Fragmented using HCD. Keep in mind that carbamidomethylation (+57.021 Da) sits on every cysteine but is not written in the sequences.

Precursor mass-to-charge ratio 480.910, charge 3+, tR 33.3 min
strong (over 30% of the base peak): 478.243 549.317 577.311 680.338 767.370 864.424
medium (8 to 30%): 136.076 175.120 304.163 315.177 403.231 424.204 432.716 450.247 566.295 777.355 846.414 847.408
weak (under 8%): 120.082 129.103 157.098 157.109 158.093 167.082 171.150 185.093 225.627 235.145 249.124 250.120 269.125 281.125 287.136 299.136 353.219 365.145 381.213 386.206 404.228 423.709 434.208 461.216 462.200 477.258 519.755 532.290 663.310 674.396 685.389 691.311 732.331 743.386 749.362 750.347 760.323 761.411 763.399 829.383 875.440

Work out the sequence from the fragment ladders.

The precursor ion at m/z 480.910 carries charge 3+, so its neutral mass is 1439.708 Da.

y series | from C-terminus | start H2O + H+ (19.018):
y1 175.120: +156.102 = R
y2 304.163: +129.043 = E
y3 403.231: +99.068 = V
y4 566.295: +163.064 = Y
y5 680.338: +114.043 = N
y6 767.370: +87.032 = S
y7 864.424: +97.054 = P
Difference between MH+ and the last y ion: 576.29 = a gap, not read here

Beginning at a proton (1.007), read the b ions from the N-terminus:
b(n) 315.177: +314.170 = a gap, perhaps K + W
b(n) 478.243: +163.066 = Y
b(n) 577.311: +99.068 = V
b(n) 875.440: +298.129 = a gap, not read here

Putting the steps together: [gap 314.170]YVPSNYVER. This is not a full sequence.

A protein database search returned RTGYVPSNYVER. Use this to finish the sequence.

314.170 = RTG (calculated 314.170)
Total: 1439.716 Da calculated, 1439.708 Da from the precursor.

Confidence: 90%
Explained peaks: 478.243 is b4 | 577.311 is b5 | 549.317 is a5 | 767.370 is y6 | 864.424 is y7 | 680.338 is y5 | 450.247 is a4 | 432.716 is y7(2+) | 566.295 is y4 | 403.231 is y3 | 136.076 is imm. Y | 846.414 is y7-H2O | 175.120 is y1 | 304.163 is y2 | 424.204 is y7-NH3(2+) | 315.177 is b3 | 875.440 is b8 | 750.347 is y6-NH3 | 157.098 is internal PS-CO | 185.093 is internal PS | 281.125 is internal PSN-H2O | 299.136 is internal PSN | 749.362 is y6-H2O | 743.386 is b7-H2O | 663.310 is y5-NH3 | 287.136 is y2-NH3 | 462.200 is internal PSNY | 461.216 is b4-NH3 | 167.082 is internal PS-H2O | 157.109 is y1-H2O | 386.206 is y3-NH3 | 423.709 is y7-H2O(2+) | 158.093 is b3(2+) | 519.755 is b9(2+) | 365.145 is internal SNY